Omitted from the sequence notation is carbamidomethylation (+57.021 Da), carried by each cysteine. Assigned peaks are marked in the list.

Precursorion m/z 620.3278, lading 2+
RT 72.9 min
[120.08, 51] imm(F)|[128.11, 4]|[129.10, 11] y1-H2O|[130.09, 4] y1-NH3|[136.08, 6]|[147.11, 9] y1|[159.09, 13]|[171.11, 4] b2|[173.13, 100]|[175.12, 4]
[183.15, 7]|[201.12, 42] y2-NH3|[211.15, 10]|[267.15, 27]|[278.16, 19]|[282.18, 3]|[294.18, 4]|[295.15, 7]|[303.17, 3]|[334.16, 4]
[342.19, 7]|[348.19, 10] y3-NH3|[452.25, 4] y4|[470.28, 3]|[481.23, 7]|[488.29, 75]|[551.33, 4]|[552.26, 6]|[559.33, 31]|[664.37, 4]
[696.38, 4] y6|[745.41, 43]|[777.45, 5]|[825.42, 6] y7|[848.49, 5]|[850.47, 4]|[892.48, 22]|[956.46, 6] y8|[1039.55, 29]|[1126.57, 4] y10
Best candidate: LGLMEMISFAK, probability 80%; LGLMEM[Oxidation]IAFAK, probability 20%
The evidence is split between these peptides.
Precursor neutral mass: 1238.641 Da
Probable co-eluting peptide: TVFFWAPIMK (2+, m/z 620.34): y2 278.16, y4 488.29, y5 559.33, y6 745.41, y7 892.48, y8 1039.55

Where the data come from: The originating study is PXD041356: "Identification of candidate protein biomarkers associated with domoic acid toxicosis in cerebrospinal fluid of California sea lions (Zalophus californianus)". Organism(s): Zalophus californianus. Sample conditions: material: cerebrospinal fluid; setting: stranded animals in rehabilitation, collected post-mortem. Digestion of the proteins employed trypsin. The mass spectrometer was Orbitrap Fusion Lumos.